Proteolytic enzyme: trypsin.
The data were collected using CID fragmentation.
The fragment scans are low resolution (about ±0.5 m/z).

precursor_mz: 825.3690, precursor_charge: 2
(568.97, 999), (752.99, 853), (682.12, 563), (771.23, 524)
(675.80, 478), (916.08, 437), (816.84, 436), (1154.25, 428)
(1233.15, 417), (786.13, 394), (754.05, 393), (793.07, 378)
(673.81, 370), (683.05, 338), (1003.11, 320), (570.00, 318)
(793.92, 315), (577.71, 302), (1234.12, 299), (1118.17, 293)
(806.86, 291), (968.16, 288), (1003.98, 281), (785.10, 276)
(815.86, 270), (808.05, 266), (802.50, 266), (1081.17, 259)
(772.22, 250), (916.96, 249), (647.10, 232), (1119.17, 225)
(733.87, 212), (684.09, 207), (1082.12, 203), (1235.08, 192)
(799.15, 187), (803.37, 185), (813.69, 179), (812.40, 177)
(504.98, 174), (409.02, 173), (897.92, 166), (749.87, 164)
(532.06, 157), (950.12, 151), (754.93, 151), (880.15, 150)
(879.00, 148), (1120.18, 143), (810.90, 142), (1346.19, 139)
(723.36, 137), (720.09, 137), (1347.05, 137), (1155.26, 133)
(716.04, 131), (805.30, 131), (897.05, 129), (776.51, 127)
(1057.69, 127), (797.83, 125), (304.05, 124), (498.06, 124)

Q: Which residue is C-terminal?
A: That is arginine (R).

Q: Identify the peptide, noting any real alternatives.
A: FGVLDDSYALC(cam)M(ox)SR
Confidence: secure
Runners-up: -

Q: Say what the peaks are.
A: {"409.02": "y3", "568.97": "y4", "682.12": "y5", "752.99": "y6", "916.08": "y7", "1003.11": "y8", "1118.17": "y9", "1233.15": "y10", "1346.19": "y11", "673.81": "y11++", "532.06": "b5", "647.10": "b6", "897.05": "b8", "968.16": "b9", "1081.17": "b10", "716.04": "b7-H2O", "950.12": "b9-H2O", "570.00": "y4 iso1", "754.05": "y6 iso1", "916.96": "y7 iso1", "1082.12": "b10 iso1", "1119.17": "y9 iso1", "1234.12": "y10 iso1", "1347.05": "y11 iso1"}

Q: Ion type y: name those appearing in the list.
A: y3, y4, y5, y6, y7, y8, y9, y10 and y11.

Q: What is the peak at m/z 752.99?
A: m/z 752.99, ion y6, the last 6 residues (ALCMSR), charge 1+.

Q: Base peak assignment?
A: m/z 568.97 represents y4, namely the last 4 residues (CMSR), charge 1+.